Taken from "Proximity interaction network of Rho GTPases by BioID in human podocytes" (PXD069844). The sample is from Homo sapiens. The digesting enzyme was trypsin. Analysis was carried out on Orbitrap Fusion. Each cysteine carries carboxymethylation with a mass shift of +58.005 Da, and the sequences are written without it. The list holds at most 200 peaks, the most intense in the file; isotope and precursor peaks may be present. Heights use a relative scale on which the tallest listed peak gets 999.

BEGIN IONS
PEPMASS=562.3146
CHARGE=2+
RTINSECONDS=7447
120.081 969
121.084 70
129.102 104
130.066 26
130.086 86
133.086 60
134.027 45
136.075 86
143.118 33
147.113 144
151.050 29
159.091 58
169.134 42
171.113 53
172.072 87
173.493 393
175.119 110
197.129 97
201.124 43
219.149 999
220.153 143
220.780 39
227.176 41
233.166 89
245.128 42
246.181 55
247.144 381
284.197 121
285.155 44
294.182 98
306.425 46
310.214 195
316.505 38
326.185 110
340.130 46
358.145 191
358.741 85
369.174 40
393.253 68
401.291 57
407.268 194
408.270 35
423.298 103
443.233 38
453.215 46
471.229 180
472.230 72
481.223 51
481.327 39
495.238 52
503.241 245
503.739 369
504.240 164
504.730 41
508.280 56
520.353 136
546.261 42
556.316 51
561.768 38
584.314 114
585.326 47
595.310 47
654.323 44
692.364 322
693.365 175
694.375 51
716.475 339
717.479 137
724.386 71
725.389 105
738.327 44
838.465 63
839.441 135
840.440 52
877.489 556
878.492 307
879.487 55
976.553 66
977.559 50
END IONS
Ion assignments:
147.113: y1 +K
294.182: y2 +F
407.268: y3 +L
520.353: y4 +I
310.214: y5++ +V
716.475: y6 +P
358.741: y6++
877.489: y7 +C
976.553: y8 +V
247.144: b2 +FV
129.102: y1-H2O
130.086: y1-NH3
219.149: a2
169.134: int. PV-CO
197.129: int. PV
227.176: int. IL
358.145: int. VCP
423.298: int. PVIL
471.229: int. CPVI
120.081: immonium F
121.084: immonium F iso1
220.153: a2 iso1
408.270: y3 iso1
472.230: int. CPVI iso1
717.479: y6 iso1
878.492: y7 iso1
879.487: y7 iso2
977.559: y8 iso1
First choice: FVCPVILFK
Estimated confidence: 0.99
Elemental formula: C56H86N10O12S | Precursor error: -0.1 ppm | Matched intensity: 58% | Backbone bonds with an ion: 8 of 8 | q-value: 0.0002 | Protein match: Phosphatidylinositol-3,5-bisphosphate 3-phosphatase MTMR14 (MTMR14, Q8NCE2) | Protein positions: 129-137 | Taxon: Homo sapiens | Neutral mass: 1122.615 Da